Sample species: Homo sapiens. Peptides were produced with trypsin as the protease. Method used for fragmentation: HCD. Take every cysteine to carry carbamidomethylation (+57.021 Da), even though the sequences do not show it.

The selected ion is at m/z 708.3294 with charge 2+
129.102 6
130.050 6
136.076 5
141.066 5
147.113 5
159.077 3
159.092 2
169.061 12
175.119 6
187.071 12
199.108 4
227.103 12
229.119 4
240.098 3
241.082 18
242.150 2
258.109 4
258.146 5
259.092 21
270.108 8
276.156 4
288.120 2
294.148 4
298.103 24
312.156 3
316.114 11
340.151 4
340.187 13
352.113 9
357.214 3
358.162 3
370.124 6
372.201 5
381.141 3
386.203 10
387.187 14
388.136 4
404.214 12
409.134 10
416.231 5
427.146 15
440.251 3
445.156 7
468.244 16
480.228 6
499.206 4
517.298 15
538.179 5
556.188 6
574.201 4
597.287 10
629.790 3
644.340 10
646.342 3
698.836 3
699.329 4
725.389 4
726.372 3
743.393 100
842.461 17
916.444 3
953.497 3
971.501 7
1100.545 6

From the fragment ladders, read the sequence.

The precursor, m/z 708.3294 with charge state 2+, has neutral mass 1414.644 Da.

y ladder, read from the C-terminal end, beginning with water plus a proton (19.018):
y1 147.113: +128.095 = K
y2 276.156: +129.043 = E
y3 404.214: +128.058 = Q
y4 517.298: +113.084 = L/I
y5 646.342: +129.044 = E
y6 743.393: +97.051 = P
y7 842.461: +99.068 = V
y8 971.501: +129.040 = E
y9 1100.545: +129.044 = E
Delta (MH+ - last y): 315.11 = a gap that fits E + W (order open)

b ions, from the N-terminus, starting at a proton (1.007):
b(n) 187.071: +186.064 = a gap that fits W, or A + D, or E + G (order open)
b(n) 316.114: +129.043 = E
b(n) 445.156: +129.042 = E
b(n) 574.201: +129.045 = E

The steps fix <186.064>EEEVPELQEK, where a mass stands for residues that they leave open. L = Leu or Ile.

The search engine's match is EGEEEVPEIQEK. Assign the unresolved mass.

The gap of 186.064 is EG, calculated 186.064.
Peptide mass: 1414.646 Da (calculated).

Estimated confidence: 0.99
Interpreted peaks: y6 743.393; b3-H2O 298.103; int(EE) 259.092; int(EE-H2O) 241.082; y7 842.461; int(PEIQ) 468.244; b4-H2O 427.146; y4 517.298; y3-NH3 387.187; int(PEI) 340.187; y3 404.214; int(PE) 227.103; b2-H2O 169.061; b2 187.071; b3 316.114; int(PEIQE) 597.287; y3-H2O 386.203; y8 971.501; b4 445.156; b5-H2O 556.188; int(EEE-H2O) 370.124; y1-H2O 129.102; y9 1100.545; y1 147.113; y6++ 372.201; y2-H2O 258.146; int(PE-CO) 199.108; y2 276.156; int(EEV-H2O) 340.151; y6-H2O 725.389; b5 574.201; int(QE) 258.109; parent-H2O++ 699.329; int(EV) 229.119; int(EEE) 388.136; y8-H2O 953.497; int(QE-H2O) 240.098; y6-NH3 726.372; a2 159.077; y5 646.342; int(EEV) 358.162; a3 288.120; int(IQ) 242.150